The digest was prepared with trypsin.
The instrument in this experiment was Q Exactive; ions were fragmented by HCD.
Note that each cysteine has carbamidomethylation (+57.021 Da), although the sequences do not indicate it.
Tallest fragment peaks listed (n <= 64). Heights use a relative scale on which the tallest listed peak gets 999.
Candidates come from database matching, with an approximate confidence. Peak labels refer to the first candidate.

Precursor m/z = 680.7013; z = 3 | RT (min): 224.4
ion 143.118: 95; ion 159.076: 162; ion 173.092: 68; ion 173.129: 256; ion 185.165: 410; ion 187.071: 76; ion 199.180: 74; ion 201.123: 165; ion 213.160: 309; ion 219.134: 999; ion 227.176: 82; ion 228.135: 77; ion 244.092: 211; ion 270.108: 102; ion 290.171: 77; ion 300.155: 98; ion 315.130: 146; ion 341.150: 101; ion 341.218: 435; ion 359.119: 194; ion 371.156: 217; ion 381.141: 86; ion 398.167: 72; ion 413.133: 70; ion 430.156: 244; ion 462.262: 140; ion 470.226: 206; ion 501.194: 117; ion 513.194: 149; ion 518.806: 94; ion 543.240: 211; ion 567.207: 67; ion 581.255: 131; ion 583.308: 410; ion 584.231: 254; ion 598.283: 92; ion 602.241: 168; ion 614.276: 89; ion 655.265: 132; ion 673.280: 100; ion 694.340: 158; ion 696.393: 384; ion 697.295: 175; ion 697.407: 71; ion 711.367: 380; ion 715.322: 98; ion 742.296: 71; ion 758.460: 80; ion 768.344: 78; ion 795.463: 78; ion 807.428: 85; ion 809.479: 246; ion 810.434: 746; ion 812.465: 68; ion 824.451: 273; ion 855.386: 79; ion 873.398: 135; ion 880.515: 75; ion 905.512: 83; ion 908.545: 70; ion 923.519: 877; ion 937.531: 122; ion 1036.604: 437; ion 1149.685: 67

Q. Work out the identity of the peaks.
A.
- 219.134: y2+ +SL
- 290.171: y3+ +A
- 213.160: b2+ +LV
- 341.218: b3+ +Q
- 711.367: b7+
- 810.434: b8+ +V
- 923.519: b9+ +L
- 1036.604: b10+ +I
- 1149.685: b11+ +L
- 201.123: y2-H2O+
- 873.398: y9-H2O+
- 694.340: b7-NH3+
- 905.512: b9-H2O+
- 185.165: a2+
- 159.076: int. AS
- 173.092: int. AT
- 187.071: int. AD
- 199.180: int. LI-CO
- 227.176: int. LI
- 228.135: int. VQ
- 244.092: int. DQ
- 300.155: int. LAD
- 315.130: int. ADQ
- 359.119: int. DQD
- 371.156: int. PASD
- 430.156: int. ADQD
- 470.226: int. PASDV
- 583.308: int. PASDVL

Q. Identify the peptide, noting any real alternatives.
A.
1. LVQPASDVLILADQDATASL, probability 99%